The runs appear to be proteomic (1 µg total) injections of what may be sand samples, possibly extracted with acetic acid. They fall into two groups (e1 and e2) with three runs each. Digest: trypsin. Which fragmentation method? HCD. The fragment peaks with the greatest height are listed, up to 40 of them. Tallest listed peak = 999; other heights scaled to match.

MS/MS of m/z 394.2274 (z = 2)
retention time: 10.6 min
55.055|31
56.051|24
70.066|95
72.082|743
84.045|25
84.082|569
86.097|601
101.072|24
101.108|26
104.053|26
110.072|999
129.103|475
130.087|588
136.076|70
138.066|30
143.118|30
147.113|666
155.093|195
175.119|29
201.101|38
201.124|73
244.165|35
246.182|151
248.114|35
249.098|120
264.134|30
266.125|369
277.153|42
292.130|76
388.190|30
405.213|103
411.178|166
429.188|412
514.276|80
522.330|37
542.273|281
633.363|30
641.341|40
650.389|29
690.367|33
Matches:
- GHAYLVK, 0.65
- HGAYLVK, 0.20
Two adjacent residues could be the other way round.
Neutral mass: 786.440 Da
Interpreted peaks under the best match: imm. V at 72.082 | imm. K-NH3 at 84.082 | imm. L/I at 86.097 | imm. K at 101.108 | imm. H at 110.072 | y1-H2O at 129.103 | y1-NH3 at 130.087 | imm. Y at 136.076 | y1 at 147.113 | y2 at 246.182 | b3-H2O at 248.114 | b3 at 266.125 | internal-YL at 277.153 | b4-H2O at 411.178 | b4 at 429.188 | a5 at 514.276 | y4 at 522.330 | b5 at 542.273 | b6 at 641.341